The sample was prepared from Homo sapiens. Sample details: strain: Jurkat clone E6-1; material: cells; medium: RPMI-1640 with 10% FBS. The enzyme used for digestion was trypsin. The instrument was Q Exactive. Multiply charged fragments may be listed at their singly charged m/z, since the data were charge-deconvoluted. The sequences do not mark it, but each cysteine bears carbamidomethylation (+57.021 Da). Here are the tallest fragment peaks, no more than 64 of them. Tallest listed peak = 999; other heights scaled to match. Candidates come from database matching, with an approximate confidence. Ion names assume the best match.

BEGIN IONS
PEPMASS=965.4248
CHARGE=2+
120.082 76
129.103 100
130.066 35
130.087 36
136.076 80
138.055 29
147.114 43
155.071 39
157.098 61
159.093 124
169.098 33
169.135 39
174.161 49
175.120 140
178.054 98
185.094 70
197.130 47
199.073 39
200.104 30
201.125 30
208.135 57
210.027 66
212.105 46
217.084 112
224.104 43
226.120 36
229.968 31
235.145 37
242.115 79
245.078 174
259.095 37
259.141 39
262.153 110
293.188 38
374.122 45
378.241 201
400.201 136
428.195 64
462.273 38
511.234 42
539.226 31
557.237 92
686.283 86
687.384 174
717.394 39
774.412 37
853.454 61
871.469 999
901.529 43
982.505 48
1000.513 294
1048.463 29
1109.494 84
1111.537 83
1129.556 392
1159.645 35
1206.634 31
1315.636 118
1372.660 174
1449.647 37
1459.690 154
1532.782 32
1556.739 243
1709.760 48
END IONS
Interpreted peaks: 175.12 y1+ +R | 262.15 y2+ +S | 462.27 y4+ +SI | 687.38 y6+ +PQ | 774.41 y7+ +S | 871.47 y8+ +P | 1000.51 y9+ +E | 1129.56 y10+ +E | 1315.64 y11+ +W | 1372.66 y12+ +G | 1459.69 y13+ +S | 1556.74 y14+ +P | 245.08 b2+ +DE | 374.12 b3+ +E | 853.45 y8-H2O+ | 982.51 y9-H2O+ | 1111.54 y10-H2O+ | 217.08 a2+ | 157.10 PS-CO internal | 185.09 PS internal | 201.13 SI internal | 224.10 PSG-H2O internal | 226.12 PQ internal | 242.12 PSG internal | 259.10 EE internal | 428.20 PSGW internal | 557.24 PSGWE internal | 686.28 PSGWEE internal | 159.09 imm(W)
First choice: DEEPSGWEEPSPQSISR
Match probability: 0.99
Modified residues: none; Error: -2.0 ppm; Share of listed intensity explained: 69%; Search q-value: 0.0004; Protein's organism: Homo sapiens